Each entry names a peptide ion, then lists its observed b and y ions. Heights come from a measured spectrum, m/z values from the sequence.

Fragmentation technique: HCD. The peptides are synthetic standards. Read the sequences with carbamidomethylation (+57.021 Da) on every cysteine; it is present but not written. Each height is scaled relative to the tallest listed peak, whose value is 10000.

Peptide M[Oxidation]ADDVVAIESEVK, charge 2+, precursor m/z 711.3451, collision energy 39
147.11 ... 5298 y1+
219.08 ... 10000 b2+
246.18 ... 7900 y2+
334.11 ... 5200 b3+
375.22 ... 1700 y3+
449.13 ... 9102 b4+
462.26 ... 8101 y4+
548.20 ... 1700 b5+
591.30 ... 5098 y5+
647.27 ... 200 b6+
704.38 ... 3501 y6+
718.31 ... 500 b7+
775.42 ... 6099 y7+
874.49 ... 4299 y8+
973.56 ... 1000 y9+
1088.58 ... 600 y10+
1203.61 ... 700 y11+
1274.65 ... 100 y12+

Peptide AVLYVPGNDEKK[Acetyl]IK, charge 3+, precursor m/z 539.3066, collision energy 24
171.11 ... 2300 b2+
284.20 ... 700 b3+
447.26 ... 300 b4+
487.27 ... 100 y8++
535.80 ... 10000 y9++
546.33 ... 100 b5+
585.33 ... 4199 y10++
666.86 ... 4299 y11++
723.40 ... 8799 y12++
772.94 ... 100 y13++
973.53 ... 200 y8+
1070.58 ... 2600 y9+
1169.65 ... 100 y10+

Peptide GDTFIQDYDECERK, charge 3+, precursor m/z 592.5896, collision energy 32
147.11 ... 899 y1+
173.06 ... 2023 b2+
274.10 ... 2698 b3+
296.65 ... 450 y4++
303.21 ... 1686 y2+
361.17 ... 1011 y5++
418.68 ... 1011 y6++
421.17 ... 562 b4+
432.26 ... 674 y3+
500.21 ... 2585 y7++
557.73 ... 2698 y8++
592.29 ... 5845 y4+
621.76 ... 7529 y9++
678.30 ... 10000 y10++
721.33 ... 3147 y5+
751.83 ... 3147 y11++
802.36 ... 674 y12++
836.36 ... 4045 y6+
999.42 ... 3259 y7+
1114.45 ... 6631 y8+
1242.51 ... 2023 y9+
1355.59 ... 337 y10+

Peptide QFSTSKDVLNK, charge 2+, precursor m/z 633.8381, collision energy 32
147.11 ... 5000 y1+
261.16 ... 10000 y2+
276.13 ... 2646 b2+
363.17 ... 883 b3+
374.24 ... 3235 y3+
402.23 ... 588 y7++
452.76 ... 883 y8++
473.31 ... 3530 y4+
496.27 ... 2646 y9++
569.81 ... 2354 y10++
588.34 ... 2646 y5+
716.43 ... 2059 y6+
794.37 ... 588 b7+
803.46 ... 3235 y7+
893.44 ... 883 b8+
904.51 ... 2646 y8+
991.54 ... 9116 y9+
1006.52 ... 588 b9+
1120.56 ... 588 b10+
1138.61 ... 1765 y10+

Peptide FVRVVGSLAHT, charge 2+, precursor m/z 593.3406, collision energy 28
120.07 ... 500 y1+
247.14 ... 100 b2+
257.12 ... 4500 y2+
328.16 ... 900 y3+
403.25 ... 300 b3+
429.76 ... 300 b8++
441.25 ... 200 y4+
465.28 ... 400 b9++
519.81 ... 2600 y10++
533.81 ... 7900 b10++
585.30 ... 600 y6+
601.38 ... 500 b5+
658.40 ... 100 b6+
684.37 ... 100 y7+
745.44 ... 500 b7+
783.44 ... 300 y8+
858.52 ... 1600 b8+
929.56 ... 10000 b9+

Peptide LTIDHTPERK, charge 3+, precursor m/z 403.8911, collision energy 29
147.11 ... 100 y1+
215.14 ... 3000 b2+
265.16 ... 400 y4++
290.66 ... 100 b5++
303.21 ... 1300 y2+
315.68 ... 200 y5++
384.21 ... 4800 y6++
432.26 ... 400 y3+
441.73 ... 5098 y7++
498.27 ... 5601 y8++
529.31 ... 9902 y4+
548.79 ... 10000 y9++
630.36 ... 5298 y5+
767.42 ... 2100 y6+
882.44 ... 2900 y7+

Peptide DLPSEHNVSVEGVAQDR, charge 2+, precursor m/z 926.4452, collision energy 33
175.12 ... 2000 y1+
229.12 ... 500 b2+
326.17 ... 300 b3+
489.24 ... 1300 y4+
645.33 ... 1899 y6+
655.83 ... 2000 y12++
679.30 ... 1100 b6+
720.35 ... 500 y13++
763.86 ... 300 y14++
774.37 ... 1700 y7+
793.35 ... 1100 b7+
812.39 ... 10000 y15++
868.93 ... 2500 y16++
873.44 ... 1300 y8+
892.42 ... 900 b8+
960.47 ... 5400 y9+
979.45 ... 500 b9+
1059.54 ... 3000 y10+
1173.59 ... 3999 y11+
1310.64 ... 1899 y12+
1439.69 ... 400 y13+
1526.72 ... 600 y14+

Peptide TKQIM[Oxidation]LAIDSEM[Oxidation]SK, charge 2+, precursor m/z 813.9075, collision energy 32
147.11 ... 4285 y1+
230.15 ... 9287 b2+
234.14 ... 3928 y2+
358.21 ... 10000 b3+
381.18 ... 2500 y3+
471.29 ... 2142 b4+
597.25 ... 6787 y5+
618.33 ... 1071 b5+
712.28 ... 6069 y6+
731.41 ... 1786 b6+
802.45 ... 1428 b7+
825.37 ... 7144 y7+
896.40 ... 7500 y8+
1009.49 ... 6069 y9+
1030.56 ... 1428 b9+
1156.52 ... 3572 y10+
1269.61 ... 5000 y11+